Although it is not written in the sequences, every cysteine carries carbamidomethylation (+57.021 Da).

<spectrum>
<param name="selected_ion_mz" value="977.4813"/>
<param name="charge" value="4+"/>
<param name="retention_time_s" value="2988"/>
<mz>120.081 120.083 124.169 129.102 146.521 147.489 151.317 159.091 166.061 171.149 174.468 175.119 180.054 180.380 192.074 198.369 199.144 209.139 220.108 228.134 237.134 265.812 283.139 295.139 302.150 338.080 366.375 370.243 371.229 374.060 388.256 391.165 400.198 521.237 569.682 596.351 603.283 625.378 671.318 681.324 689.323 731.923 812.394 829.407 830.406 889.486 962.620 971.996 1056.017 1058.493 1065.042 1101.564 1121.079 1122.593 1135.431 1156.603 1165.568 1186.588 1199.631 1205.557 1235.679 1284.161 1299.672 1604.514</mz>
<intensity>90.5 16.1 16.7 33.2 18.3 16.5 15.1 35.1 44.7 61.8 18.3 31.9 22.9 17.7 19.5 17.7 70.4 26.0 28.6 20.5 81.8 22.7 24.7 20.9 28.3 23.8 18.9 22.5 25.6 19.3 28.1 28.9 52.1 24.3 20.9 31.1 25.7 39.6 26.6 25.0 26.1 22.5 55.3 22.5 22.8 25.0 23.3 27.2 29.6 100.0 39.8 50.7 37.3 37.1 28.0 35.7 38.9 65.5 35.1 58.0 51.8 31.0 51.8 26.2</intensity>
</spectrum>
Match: VHYDTTLNGGFATAM(+15.99)ALNADATEKVISVQEM(+15.99)HAQIK 90%
Mods: oxidation on M15 and oxidation on M31 | Theoretical neutral mass: 3905.8928 Da | Mass error: +0.8 ppm | Intensity explained: 51% | Protein match: Carbamoyl phosphate synthase large chain (carB, P63737) | Residues: 1038-1073 | Precursor neutral mass: 3905.896 Da | Stretches of unproven order: V1-H2, D4-L7, N8-G10, A12-T13, A14-M15, L17-A19, D20-V25, S27-M31, H32-A33, Q34-K36
Labelled peaks: 1058.493 is b10 | 120.081 is imm(F) | 237.134 is b2 | 1186.588 is y10 | 1205.557 is b11 | 812.394 is b7-18 | 400.198 is b3 | 1299.672 is y11 | 1235.679 is y11-64 | 1121.079 is y20^2 | 1122.593 is y10-64 | 1156.603 is y21^2 | 129.102 is y1-18 | 596.351 is y5 | 1056.017 is y19-17^2 | 391.165 is int. ATAM(+15.99) | 388.256 is y3 | 971.996 is y17^2 | 689.323 is b13^2 | 209.139 is a2 | 603.283 is b11^2 | 371.229 is y3-17 | 521.237 is b10-17^2 | 830.406 is b7 | 370.243 is y3-18 | 228.134 is int. LN

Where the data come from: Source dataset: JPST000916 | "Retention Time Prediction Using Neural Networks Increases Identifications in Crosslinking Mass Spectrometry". Species: Escherichia coli. The protease here was trypsin. The spectra were recorded on Q Exactive.